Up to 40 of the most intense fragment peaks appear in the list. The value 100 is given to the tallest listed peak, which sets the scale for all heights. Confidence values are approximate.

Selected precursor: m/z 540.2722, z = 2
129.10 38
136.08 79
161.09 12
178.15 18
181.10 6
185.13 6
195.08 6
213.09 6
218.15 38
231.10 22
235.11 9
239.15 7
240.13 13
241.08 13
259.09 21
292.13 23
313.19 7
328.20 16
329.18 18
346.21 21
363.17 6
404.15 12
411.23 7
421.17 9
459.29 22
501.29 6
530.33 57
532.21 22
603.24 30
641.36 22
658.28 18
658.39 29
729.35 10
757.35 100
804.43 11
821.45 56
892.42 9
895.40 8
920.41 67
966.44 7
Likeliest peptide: EEYQAIQKA
ID confidence: 99%
Next best: none found
Mods: none
Elemental formula: C47H74N12O17
Calculated monoisotopic mass: 1078.5295 Da
Precursor error: +0.3 ppm
Bond coverage: 6 of 8
Source protein: DNA repair protein RAD52 homolog (RAD52, P43351)
Residues: 34-42
Protein's organism: Homo sapiens
Precursor neutral mass: 1078.530 Da
Residues the ladder does not order: K8-A9
Fragment matches: imm Y at 136.08, internal AI at 185.13, y2 at 218.15, a2 at 231.10, b2-H2O at 241.08, b2 at 259.09, internal YQ at 292.13, internal QAI at 313.19, y3-H2O at 328.20, y3-NH3 at 329.18, y3 at 346.21, internal YQA at 363.17, b3-H2O at 404.15, y7^2+ at 411.23, internal EYQ at 421.17, y4 at 459.29, y5 at 530.33, b4-H2O at 532.21, b5-H2O at 603.24, y6-NH3 at 641.36, y6 at 658.39, y7-NH3 at 804.43, y7 at 821.45

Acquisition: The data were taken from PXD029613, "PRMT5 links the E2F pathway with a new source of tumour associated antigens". Source organism: Homo sapiens. The sample: strain: HCT116; material: colon cancer cells. Digestion protocol: none (no protease). Run on Orbitrap Fusion Lumos.